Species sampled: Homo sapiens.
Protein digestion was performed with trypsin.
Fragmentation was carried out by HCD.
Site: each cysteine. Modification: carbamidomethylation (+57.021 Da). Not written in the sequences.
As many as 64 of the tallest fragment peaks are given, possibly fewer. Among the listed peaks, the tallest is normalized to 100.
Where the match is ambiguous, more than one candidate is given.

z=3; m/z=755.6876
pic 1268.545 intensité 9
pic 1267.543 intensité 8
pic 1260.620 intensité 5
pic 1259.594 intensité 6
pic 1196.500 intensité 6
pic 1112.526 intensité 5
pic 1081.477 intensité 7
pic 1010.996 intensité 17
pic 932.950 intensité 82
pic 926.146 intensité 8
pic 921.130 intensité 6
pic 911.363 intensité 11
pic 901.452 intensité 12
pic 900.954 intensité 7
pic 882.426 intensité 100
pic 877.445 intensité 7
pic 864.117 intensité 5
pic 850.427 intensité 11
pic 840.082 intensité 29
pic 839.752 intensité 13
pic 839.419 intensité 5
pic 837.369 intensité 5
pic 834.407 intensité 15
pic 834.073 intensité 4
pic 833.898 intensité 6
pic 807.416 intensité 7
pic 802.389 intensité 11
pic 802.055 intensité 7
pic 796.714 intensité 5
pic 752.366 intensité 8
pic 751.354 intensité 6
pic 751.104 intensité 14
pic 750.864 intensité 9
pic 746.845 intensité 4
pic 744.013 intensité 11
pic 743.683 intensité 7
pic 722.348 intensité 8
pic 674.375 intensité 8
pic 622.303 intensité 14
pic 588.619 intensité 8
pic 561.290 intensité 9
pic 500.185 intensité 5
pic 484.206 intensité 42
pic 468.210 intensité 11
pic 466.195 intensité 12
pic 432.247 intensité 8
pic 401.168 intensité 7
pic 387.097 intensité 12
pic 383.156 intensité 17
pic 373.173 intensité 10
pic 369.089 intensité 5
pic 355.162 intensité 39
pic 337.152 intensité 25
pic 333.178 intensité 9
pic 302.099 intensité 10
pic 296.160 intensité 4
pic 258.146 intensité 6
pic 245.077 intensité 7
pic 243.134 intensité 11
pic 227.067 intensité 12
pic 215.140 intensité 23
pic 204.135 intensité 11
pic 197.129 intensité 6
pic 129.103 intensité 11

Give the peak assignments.
y6 = 722.348, y7 +D = 837.369, y9 +FK = 1112.526, y10 +F = 1259.594, y12²⁺ +MI = 752.366, y13²⁺ +Y = 833.898, y14²⁺ +P = 882.426, y15²⁺ +T = 932.950, y17²⁺ +GV = 1010.996, b2 +ED = 245.077, b3 +G = 302.099, b4 +V = 401.168, y1-H2O = 129.103, y2-H2O = 258.146, y14-CH4SO²⁺ = 850.427, y15-CH4SO²⁺ = 900.954, b2-H2O = 227.067, b4-H2O = 383.156, b5-H2O = 484.206, a4 = 373.173, int LE-CO = 215.140, int LE = 243.134, y15-CH4SO²⁺ M+1 = 901.452

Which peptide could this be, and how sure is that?
EDGVTPYMIFFKDGLEM(+15.99)EK (prob. 99%)

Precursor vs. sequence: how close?
The calculated m/z equals 755.6866; accordingly, the error equals +1.3 ppm.

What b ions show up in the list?
b2, b3 and b4.